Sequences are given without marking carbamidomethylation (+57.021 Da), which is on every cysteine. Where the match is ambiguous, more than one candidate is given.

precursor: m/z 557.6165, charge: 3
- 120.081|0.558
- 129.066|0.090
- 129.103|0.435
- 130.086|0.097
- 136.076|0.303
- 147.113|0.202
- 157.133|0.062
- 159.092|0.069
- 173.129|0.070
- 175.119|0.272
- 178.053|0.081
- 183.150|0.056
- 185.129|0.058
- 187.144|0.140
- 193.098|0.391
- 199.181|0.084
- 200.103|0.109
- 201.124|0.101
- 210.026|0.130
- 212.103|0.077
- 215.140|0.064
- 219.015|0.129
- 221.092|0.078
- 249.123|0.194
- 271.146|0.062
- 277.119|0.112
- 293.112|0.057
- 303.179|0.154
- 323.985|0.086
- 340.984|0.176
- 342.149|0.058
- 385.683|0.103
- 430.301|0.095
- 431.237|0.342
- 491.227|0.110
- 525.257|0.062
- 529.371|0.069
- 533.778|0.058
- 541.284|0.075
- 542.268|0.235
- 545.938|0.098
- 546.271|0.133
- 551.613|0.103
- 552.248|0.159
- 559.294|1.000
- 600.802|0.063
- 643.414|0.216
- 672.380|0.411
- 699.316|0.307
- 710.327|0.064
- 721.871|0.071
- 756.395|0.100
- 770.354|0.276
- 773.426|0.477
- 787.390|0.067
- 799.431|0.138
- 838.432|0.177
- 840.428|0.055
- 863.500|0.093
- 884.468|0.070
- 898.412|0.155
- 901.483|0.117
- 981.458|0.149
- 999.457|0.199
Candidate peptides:
- KYEMFAQTLQQQR [99%]
Calculated monoisotopic mass: 1669.8246 Da | Error: +1.8 ppm | Matched intensity: 57% | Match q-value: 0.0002 | Taxon: Pristionchus pacificus
Annotation:
m/z 559.294: y4
m/z 120.081: F immonium
m/z 773.426: y6
m/z 672.380: y5
m/z 431.237: y3
m/z 699.316: b5
m/z 136.076: Y immonium
m/z 770.354: b6
m/z 175.119: y1
m/z 542.268: y4-17
m/z 999.457: b8
m/z 552.248: b4
m/z 898.412: b7
m/z 303.179: y2
m/z 981.458: b8-18
m/z 187.144: TL-28 internal
m/z 901.483: y7
m/z 491.227: b8-18^2
m/z 200.103: AQ internal
m/z 385.683: b6^2
m/z 551.613: prec-18^3
m/z 756.395: y6-17
m/z 541.284: y4-18
m/z 215.140: TL internal
m/z 293.112: YE internal

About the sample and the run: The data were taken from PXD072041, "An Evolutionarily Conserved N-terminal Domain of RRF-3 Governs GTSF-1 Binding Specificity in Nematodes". The study's record names Caenorhabditis briggsae and Pristionchus pacificus. Sample details: material: whole animals (gravid adults); genotype: wild type; treatment: IgG control (rabbit IgG); time: adult; extract: immunoprecipitation. Cleaved with trypsin. Tandem mass spectra were obtained on Q Exactive Plus by means of HCD fragmentation.